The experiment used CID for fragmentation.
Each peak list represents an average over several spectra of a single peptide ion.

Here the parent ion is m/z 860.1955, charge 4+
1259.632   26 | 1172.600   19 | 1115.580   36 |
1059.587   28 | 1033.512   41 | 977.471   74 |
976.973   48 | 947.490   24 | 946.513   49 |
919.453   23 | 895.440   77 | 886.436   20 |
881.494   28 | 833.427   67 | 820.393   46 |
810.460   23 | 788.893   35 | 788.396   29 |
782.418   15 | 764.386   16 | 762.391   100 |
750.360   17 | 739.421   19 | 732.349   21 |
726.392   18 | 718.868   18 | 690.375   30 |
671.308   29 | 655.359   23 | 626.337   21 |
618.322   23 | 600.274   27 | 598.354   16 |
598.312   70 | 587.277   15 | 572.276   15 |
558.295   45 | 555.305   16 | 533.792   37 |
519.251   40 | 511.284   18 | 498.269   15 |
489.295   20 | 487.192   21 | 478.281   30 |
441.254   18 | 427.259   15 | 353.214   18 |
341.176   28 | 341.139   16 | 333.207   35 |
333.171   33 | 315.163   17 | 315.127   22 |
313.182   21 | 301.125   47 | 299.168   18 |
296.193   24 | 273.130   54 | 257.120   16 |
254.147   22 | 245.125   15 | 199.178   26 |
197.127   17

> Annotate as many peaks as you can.
| m/z | ion |
|---|---|
| 333.171 | y3 |
| 519.251 | y4 |
| 618.322 | y5 |
| 820.393 | y7 |
| 919.453 | y8 |
| 1115.580 | y10 |
| 558.295 | y10++ |
| 1172.600 | y11 |
| 1259.632 | y12 |
| 301.125 | b2 |
| 487.192 | b4 |
| 600.274 | b5 |
| 671.308 | b6 |
| 886.436 | b8 |
| 788.396 | b14++ |
| 895.440 | b16++ |
| 976.973 | b17++ |
| 1033.512 | b18++ |
| 315.163 | y3-H2O |
| 273.130 | a2 |
| 572.276 | a5 |
| 254.147 | int(GPV) |
| 296.193 | int(PVV) |
| 299.168 | int(QGL) |
| 313.182 | int(SKP) |
| 341.176 | int(SGPV) |
| 353.214 | int(GPVV) |
| 498.269 | int(PVVAM) |
| 788.893 | b14++ isotope |
| 977.471 | b17++ isotope |

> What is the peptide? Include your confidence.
{"HYADLASKPFFQGLVDYIISGPVVAMVWEGK": "99%"}